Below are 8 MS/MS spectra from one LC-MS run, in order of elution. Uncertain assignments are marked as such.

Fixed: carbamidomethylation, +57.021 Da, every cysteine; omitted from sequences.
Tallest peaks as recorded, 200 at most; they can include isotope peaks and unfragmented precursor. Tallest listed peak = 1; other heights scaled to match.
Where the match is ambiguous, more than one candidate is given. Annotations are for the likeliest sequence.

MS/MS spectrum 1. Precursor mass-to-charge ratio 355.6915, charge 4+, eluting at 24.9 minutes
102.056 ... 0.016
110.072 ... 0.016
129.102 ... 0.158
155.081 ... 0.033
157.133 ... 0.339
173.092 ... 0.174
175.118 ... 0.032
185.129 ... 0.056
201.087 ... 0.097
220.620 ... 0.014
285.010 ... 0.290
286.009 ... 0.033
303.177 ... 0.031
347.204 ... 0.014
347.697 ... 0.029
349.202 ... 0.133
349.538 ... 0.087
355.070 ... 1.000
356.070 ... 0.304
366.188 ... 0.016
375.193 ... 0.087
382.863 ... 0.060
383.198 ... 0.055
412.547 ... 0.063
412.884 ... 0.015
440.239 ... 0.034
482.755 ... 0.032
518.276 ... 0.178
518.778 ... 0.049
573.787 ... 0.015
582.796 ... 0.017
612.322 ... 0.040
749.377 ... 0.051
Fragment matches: 175.118 y1+; 303.177 y3+; 440.239 y4+; 220.620 y4++; 612.322 y6+; 749.377 y7+; 375.193 y7++; 482.755 y9++; 518.276 y10++; 582.796 y11++; 412.547 y12+++; 185.129 b2+; 366.188 y7-H2O++; 573.787 y11-H2O++; 157.133 a2+; 155.081 TA-H2O internal; 173.092 TA internal; 201.087 AE internal; 102.056 imm E; 110.072 imm H; 412.884 y12+++ isotope; 518.778 y10++ isotope
Candidates, best first:
1. ALAEASKHTAHGAR: confident, 99%
Bond coverage: 9 of 13
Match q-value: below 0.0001
Protein match: Dual-action ribosomal maturation protein DarP (darP, Q88PA9)

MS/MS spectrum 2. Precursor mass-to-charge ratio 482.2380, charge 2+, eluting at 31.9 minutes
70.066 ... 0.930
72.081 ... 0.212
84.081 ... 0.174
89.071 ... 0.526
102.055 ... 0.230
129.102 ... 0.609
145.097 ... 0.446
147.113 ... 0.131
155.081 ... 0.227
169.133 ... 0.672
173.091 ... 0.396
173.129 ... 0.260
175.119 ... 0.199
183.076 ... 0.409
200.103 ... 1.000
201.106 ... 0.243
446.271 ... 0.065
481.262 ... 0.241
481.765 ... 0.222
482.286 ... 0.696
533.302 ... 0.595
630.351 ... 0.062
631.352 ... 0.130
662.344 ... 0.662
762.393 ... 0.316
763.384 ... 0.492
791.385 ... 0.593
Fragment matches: 175.119 y1+; 446.271 y4+; 533.302 y5+; 662.344 y6+; 791.385 y7+; 173.091 b2+; 155.081 b2-H2O+; 145.097 a2+; 102.055 imm E
Candidates, best first:
1. ATEESGTIR: fairly confident, 90%
Bond coverage: 5 of 8
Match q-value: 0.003
Protein match: Uncharacterized protein (PP_3611, Q88GV6)

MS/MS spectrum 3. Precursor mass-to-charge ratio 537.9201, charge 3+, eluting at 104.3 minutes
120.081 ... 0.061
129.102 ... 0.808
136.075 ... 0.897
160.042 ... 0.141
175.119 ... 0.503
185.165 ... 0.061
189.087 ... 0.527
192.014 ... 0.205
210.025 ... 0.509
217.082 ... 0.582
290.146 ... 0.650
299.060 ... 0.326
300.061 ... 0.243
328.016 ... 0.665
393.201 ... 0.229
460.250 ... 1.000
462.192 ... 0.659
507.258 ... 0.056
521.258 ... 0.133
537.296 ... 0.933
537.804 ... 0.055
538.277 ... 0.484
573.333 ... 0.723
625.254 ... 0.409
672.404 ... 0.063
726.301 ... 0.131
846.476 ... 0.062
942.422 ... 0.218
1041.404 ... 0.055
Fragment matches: 175.119 y1+; 290.146 y2+; 462.192 y4+; 625.254 y5+; 726.301 y6+; 1041.404 y9+; 217.082 b2+; 189.087 a2+; 136.075 imm Y
Candidates, best first:
1. SELIKDAETYGDDR: confident, 99%
Bond coverage: 7 of 13
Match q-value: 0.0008
Protein match: DNA topoisomerase 4 subunit A (parC, Q88DB5)
Probably co-isolated: SKRDYYEVLGVER/3 at m/z 538.61, with 460.250 y4+; 573.333 y5+; 672.404 y6+; 942.422 b7+

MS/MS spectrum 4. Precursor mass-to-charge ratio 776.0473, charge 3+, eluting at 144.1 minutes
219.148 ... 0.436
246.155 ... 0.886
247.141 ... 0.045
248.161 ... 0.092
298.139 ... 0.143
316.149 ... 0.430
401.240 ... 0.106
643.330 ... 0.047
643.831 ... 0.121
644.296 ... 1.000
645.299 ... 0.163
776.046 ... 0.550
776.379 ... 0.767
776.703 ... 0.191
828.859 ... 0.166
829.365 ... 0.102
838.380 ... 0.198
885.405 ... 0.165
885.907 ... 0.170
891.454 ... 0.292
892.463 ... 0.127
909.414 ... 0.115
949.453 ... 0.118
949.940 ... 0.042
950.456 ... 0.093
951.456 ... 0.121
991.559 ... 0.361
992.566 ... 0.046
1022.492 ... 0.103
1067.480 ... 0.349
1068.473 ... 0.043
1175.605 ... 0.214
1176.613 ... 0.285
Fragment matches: 246.155 y2+; 644.296 y6+; 838.380 y8+; 909.414 y9+; 1067.480 y11+; 828.859 y16++; 885.405 y17++; 949.453 y18++; 316.149 b3+; 298.139 b3-H2O+; 776.046 prec+++; 645.299 y6+ isotope; 776.379 prec+++ isotope; 829.365 y16++ isotope; 885.907 y17++ isotope
Candidates, best first:
1. LSDIKLSANWMSAAGHPGEDAR: tentative, 45%
2. ISDIKLSANWMSAAGHPGEDAR: tentative, 45%
The sequence fits with Ile and with Leu.

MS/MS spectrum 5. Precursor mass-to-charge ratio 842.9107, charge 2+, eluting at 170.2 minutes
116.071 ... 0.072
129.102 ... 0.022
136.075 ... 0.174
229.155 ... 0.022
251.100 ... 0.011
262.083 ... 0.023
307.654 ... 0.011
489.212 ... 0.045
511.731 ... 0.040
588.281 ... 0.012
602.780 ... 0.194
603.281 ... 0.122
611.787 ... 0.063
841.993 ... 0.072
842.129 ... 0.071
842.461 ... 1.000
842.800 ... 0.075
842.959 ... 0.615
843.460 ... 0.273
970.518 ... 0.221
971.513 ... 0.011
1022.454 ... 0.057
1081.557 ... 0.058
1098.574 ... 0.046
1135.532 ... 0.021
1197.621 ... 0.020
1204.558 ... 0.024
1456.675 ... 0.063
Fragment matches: 116.071 y1+; 229.155 y2+; 588.281 b5+; 1022.454 b9+; 511.731 b9++; 1135.532 b10+; 611.787 b11++; 1456.675 b13+; 1204.558 b11-H2O+; 602.780 b11-H2O++; 136.075 imm Y; 603.281 b11-H2O++ isotope
Candidates, best first:
1. QSTDRGDYVISYALP: fairly confident, 90%
Bond coverage: 6 of 14
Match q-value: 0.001
Protein match: Quinate dehydrogenase (Quinone) (quiA, Q88GZ6)

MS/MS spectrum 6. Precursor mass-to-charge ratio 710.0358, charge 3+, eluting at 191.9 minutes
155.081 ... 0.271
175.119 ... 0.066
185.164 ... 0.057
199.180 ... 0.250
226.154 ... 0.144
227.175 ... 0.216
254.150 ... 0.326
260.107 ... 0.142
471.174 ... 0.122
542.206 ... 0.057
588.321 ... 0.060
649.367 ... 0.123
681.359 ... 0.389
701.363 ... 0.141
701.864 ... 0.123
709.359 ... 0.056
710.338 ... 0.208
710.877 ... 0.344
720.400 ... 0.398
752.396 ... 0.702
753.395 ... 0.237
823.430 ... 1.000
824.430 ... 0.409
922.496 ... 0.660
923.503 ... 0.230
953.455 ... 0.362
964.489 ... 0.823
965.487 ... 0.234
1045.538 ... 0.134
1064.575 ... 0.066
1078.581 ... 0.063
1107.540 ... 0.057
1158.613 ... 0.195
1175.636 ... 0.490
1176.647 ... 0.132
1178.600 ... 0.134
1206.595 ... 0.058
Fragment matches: 175.119 y1+; 681.359 y5+; 752.396 y6+; 823.430 y7+; 922.496 y8+; 1078.581 y10+; 1175.636 y11+; 588.321 y11++; 953.455 b9+; 1107.540 b11+; 1206.595 b12+; 1158.613 y11-NH3+; 1178.600 a12+; 155.081 PG internal; 254.150 PGV internal; 471.174 PDEE internal; 542.206 PDEEA internal; 753.395 y6+ isotope; 824.430 y7+ isotope; 923.503 y8+ isotope; 1176.647 y11+ isotope
Candidates, best first:
1. QLGLPDEEAPGVVAATEYIR: fairly confident, 90%
Bond coverage: 8 of 19
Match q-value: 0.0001
Protein match: dihydrouracil dehydrogenase (NAD(+)) (pydX, Q88FQ1)

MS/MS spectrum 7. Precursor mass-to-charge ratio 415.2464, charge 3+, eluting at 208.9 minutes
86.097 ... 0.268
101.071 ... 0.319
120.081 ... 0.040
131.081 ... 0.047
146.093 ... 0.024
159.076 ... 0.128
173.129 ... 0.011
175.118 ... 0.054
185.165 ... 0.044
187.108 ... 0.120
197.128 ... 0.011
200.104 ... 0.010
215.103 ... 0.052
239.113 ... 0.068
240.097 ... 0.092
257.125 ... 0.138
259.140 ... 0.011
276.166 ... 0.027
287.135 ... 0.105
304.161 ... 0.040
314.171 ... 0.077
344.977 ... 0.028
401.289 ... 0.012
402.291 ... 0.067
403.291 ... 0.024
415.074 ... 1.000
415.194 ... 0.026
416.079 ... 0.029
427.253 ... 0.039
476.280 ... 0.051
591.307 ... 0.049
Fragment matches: 175.118 y1+; 276.166 y2+; 476.280 y4+; 591.307 y5+; 215.103 b2+; 314.171 b3+; 427.253 b4+; 259.140 y2-NH3+; 187.108 a2+; 86.097 imm L/I
Candidates, best first:
1. DVVILLDSITR: confident, 99%
Bond coverage: 7 of 10
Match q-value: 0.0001
Protein match: Transcription termination factor Rho (rho, Q88CG7)

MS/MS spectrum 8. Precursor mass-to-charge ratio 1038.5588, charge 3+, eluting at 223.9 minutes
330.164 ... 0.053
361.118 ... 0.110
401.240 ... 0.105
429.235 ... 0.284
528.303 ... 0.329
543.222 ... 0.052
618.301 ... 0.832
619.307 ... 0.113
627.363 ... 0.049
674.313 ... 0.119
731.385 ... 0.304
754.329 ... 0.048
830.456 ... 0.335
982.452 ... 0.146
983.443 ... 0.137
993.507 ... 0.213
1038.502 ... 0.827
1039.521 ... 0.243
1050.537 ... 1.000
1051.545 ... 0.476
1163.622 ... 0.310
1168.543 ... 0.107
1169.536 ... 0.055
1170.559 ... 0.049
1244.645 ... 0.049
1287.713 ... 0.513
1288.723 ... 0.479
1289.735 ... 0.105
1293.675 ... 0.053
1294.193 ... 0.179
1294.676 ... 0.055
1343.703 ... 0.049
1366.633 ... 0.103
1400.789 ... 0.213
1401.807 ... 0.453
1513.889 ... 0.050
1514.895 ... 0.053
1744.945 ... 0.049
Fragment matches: 618.301 y6+; 731.385 y7+; 830.456 y8+; 993.507 y9+; 1050.537 y10+; 1163.622 y11+; 1293.675 y25++; 330.164 b3+; 429.235 b4+; 528.303 b5+; 627.363 b6+; 401.240 a4+; 619.307 y6+ isotope; 1051.545 y10+ isotope
Candidates, best first:
1. LTDVVVQQGSQSKPLAEGLLGYVLPGASMR: fairly confident, 90%
Bond coverage: 10 of 29
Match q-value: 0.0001
Protein match: Chaperone protein (PP_2361, Q88KC9)

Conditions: Sample origin: Pseudomonas putida KT2440. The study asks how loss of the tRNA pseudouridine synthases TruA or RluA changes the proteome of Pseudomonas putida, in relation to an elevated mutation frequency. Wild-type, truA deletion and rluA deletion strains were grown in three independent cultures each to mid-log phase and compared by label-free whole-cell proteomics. Protease used: trypsin. The instrument in this experiment was LTQ Orbitrap XL.